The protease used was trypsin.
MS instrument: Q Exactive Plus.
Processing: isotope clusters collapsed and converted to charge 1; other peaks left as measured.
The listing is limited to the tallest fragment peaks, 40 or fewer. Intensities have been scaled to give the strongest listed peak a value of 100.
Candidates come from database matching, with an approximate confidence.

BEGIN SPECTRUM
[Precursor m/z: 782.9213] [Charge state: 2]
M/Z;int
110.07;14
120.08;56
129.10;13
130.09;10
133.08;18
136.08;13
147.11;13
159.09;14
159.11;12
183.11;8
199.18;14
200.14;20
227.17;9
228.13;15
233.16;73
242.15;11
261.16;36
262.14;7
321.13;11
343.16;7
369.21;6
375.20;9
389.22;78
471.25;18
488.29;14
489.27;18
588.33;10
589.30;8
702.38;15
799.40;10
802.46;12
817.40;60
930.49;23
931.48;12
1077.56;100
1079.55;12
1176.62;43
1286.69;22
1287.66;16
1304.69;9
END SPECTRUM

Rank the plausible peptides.
FIQVFIDNVQVDK
Conf.: 0.99

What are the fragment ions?
120.08 imm(F)
129.10 y1-H2O
130.09 y1-NH3
147.11 y1
200.14 int. QV-CO
228.13 int. QV
233.16 a2
242.15 int. IQ
261.16 b2
262.14 y2
343.16 int. IDN
375.20 int. QVF
389.22 b3
471.25 b4-NH3
488.29 b4
489.27 y4
588.33 y5
702.38 y6
799.40 y7-H2O
817.40 y7
930.49 y8
1077.56 y9
1176.62 y10
1286.69 b11-NH3
1287.66 y11-NH3
1304.69 y11

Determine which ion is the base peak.
That peak, m/z 1077.56, is y9: the last 9 residues (FIDNVQVDK), charge 1+.

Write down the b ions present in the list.
b2, b3 and b4.